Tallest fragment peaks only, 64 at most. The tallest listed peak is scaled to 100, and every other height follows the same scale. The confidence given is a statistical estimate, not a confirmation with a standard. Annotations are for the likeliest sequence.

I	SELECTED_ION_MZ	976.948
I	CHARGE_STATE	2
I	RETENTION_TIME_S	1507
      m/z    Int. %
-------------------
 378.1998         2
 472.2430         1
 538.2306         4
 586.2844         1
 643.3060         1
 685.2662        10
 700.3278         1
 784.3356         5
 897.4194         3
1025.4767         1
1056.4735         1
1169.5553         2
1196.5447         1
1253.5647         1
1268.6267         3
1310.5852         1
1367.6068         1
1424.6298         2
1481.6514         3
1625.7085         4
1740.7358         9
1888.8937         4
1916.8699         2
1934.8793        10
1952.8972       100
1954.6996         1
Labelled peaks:
- 378.1998: y4
- 472.2430: b5
- 538.2306: y5
- 586.2844: b7
- 643.3060: b8
- 685.2662: y6
- 700.3278: b9
- 784.3356: y7
- 897.4194: y8
- 1025.4767: y9
- 1056.4735: b13
- 1169.5553: b14
- 1196.5447: y11
- 1253.5647: y12
- 1268.6267: b15
- 1310.5852: y13
- 1367.6068: y14
- 1424.6298: y15
- 1481.6514: y16
- 1625.7085: y18
- 1740.7358: y19
- 1952.8972: precursor
Top hit: IVDGSGGGGGGNQLVM[Oxidation]C[Carbamidomethyl]GSSK
How sure: high
Other candidates: none
Elemental formula: C76H129N25O31S2
Monoisotopic mass: 1951.8728 Da
Protein match: Fibrobacter succinogenes major paralogous domain-containing protein (D1632_03365, A0A3M7LE72)
Measured neutral mass: 1951.881 Da
Order taken from the database: I1-V2, G4-S5, G11-N12, G18-K21

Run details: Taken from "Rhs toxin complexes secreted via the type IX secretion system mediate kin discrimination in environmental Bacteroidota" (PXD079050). The sample was prepared from Chryseobacterium nematophagum. Recorded for this sample: material: culture supernatant (secreted proteins); genotype: wild type; time: overnight culture; extract: TCA precipitation. Protease for the digest: trypsin. Instrument: timsTOF HT.